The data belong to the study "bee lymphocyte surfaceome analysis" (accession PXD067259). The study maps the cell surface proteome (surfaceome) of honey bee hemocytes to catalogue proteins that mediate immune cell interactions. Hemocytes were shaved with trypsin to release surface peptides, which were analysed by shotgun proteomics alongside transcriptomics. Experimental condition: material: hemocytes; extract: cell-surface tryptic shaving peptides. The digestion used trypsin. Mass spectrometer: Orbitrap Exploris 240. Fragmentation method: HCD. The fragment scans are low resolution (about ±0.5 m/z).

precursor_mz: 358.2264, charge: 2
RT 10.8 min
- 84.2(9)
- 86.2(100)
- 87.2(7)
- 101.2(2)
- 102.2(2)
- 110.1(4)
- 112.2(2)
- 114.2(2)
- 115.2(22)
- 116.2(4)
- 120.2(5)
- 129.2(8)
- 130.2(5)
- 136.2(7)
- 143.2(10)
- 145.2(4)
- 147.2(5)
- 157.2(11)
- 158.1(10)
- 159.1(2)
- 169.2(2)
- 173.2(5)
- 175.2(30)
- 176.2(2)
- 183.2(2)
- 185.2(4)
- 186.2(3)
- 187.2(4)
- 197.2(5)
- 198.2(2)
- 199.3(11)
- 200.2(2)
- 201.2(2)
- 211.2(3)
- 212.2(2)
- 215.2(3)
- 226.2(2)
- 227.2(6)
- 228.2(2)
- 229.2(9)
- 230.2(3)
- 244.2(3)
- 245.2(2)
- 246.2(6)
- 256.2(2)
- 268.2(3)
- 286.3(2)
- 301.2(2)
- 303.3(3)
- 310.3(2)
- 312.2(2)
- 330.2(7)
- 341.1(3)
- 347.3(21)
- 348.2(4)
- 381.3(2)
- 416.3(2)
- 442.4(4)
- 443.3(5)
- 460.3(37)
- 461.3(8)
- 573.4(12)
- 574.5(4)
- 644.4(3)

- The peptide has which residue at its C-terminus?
  R (arginine).

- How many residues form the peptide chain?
  7 residues in total.

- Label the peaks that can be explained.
  175.2 y1 +R; 246.2 y2 +A; 347.3 y3 +T; 460.3 y4 +L; 573.4 y5 +I; 644.4 y6 +A; 143.2 b2 +AA; 256.2 b3 +I; 157.2 y1-H2O; 229.2 y2-NH3; 330.2 y3-NH3; 443.3 y4-NH3; 115.2 a2; 86.2 L/I immonium; 461.3 y4 13C; 574.5 y5 13C

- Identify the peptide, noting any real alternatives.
  AAILTAR - 99%

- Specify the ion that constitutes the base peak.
  m/z: 86.2 | Ion: L/I immonium | Description: the immonium ion of leucine or isoleucine

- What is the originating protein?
  60S ribosomal protein L4 (LOC408526, A0A7M7MUI0), residues 340 to 346.